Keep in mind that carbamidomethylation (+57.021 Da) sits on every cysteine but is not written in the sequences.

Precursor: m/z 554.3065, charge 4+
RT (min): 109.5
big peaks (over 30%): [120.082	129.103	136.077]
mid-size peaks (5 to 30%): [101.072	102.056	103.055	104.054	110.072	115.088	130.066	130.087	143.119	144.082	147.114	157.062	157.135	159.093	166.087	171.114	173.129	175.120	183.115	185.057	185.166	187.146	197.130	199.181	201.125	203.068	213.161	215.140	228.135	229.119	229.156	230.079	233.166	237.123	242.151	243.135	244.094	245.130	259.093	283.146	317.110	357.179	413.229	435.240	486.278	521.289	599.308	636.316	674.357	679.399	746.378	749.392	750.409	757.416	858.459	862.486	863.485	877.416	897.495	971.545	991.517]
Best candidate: VKDSPFVEELVLTGRPNWK (highly likely, 90%)
Mods: none; Formula: C102H160N26O29; Calculated mass: 2213.1845 Da; Error: +5.6 ppm; Intensity explained: 32%; Bonds covered: 5 of 18; Protein's organism: Candida albicans; Precursor neutral mass: 2213.197 Da; Order not fixed by the main ion series: V1-F6, V7-V11, G14-W18
Assignments: 147.114 (y1); 757.416 (y6); 858.459 (y7); 971.545 (y8); 486.278 (y8 2+); 674.357 (b6); 129.103 (y1-H2O); 130.087 (y1-NH3); 749.392 (b14-NH3 2+); 102.056 (immonium E); 120.082 (immonium F); 159.093 (immonium W)

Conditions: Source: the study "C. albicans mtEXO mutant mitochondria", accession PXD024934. The sample originates from Candida albicans. Recorded for this sample: material: isolated mitochondria; extract: FASP trypsin digest. Proteins were proteolysed with trypsin. Recorded with HCD fragmentation (instrument: LTQ Orbitrap Elite).